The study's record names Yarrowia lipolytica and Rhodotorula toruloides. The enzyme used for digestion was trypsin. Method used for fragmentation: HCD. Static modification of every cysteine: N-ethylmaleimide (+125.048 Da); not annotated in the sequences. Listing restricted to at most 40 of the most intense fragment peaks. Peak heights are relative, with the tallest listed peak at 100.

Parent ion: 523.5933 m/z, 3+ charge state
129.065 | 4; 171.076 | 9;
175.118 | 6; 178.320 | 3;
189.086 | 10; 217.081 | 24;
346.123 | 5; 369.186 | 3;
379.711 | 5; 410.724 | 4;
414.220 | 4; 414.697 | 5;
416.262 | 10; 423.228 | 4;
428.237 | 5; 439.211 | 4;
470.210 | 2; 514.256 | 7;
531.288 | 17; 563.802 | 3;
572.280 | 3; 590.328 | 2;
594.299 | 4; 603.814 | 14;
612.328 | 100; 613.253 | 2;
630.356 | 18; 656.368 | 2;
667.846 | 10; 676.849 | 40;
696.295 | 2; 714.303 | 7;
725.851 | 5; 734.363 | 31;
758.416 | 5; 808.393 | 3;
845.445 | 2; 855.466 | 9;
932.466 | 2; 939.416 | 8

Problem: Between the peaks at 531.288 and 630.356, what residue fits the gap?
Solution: Observed difference: 99.068. Matching residue: valine (V). Residue mass: 99.068.

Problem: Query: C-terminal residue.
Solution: Arginine, written R.

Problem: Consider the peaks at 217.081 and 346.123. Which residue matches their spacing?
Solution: The match is glutamate (E): gap 129.042, residue mass 129.043.

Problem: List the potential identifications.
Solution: TDEPRDPQVDQLR (99%)

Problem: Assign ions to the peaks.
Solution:
mz,ion
175.118,y1
189.086,a2
217.081,b2
346.123,b3
369.186,internal PRD
379.711,y6^2
416.262,y3
428.237,y7^2
470.210,b8^2
514.256,y4-NH3
531.288,y4
563.802,y9^2
594.299,internal PRDPQ
603.814,y10-NH3^2
612.328,y10^2
630.356,y5
667.846,y11-H2O^2
676.849,y11^2
696.295,b6-H2O
714.303,b6
725.851,y12-NH3^2
734.363,y12^2
758.416,y6
855.466,y7
939.416,b8

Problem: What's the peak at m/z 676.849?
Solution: m/z 676.849 represents y11^2, namely the last 11 residues (EPRDPQVDQLR), charge 2+.